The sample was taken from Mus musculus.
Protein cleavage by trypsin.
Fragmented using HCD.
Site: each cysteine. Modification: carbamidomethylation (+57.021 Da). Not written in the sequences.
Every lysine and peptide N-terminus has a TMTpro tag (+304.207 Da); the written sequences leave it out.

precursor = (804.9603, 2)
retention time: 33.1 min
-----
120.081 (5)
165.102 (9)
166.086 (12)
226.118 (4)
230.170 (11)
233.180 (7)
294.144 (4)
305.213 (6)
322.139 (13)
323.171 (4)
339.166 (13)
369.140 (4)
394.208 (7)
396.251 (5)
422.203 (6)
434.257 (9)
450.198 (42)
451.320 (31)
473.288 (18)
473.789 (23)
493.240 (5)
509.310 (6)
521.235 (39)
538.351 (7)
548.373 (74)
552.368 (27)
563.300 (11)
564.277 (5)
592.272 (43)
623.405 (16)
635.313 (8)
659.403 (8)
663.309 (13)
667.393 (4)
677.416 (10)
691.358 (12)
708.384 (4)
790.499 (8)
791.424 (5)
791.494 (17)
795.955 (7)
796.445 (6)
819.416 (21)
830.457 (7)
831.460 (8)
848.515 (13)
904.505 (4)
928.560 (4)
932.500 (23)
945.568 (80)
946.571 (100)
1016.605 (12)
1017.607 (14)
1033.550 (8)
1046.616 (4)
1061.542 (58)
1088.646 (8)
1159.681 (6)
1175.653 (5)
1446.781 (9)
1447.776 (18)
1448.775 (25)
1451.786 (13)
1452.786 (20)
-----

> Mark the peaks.
cleaved tag	305.21
b1	434.26
y1	451.32
y2	548.37
b2	563.30
y3-18	659.40
y3	677.42
b3	691.36
y4	790.50
a4	791.42
precursor-18(2+)	795.96
precursor-17(2+)	796.45
b4	819.42
a5	904.51
b5	932.50
a6	1033.55
y6	1046.62
b6	1061.54
y7	1175.65

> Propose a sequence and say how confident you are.
EEQQLEPK - 99%

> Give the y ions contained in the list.
y1, y2, y3, y4, y6 and y7.

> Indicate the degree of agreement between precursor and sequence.
That is an error of +2.8 ppm, since the calculated m/z is 804.9581.

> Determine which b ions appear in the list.
b1, b2, b3, b4, b5 and b6.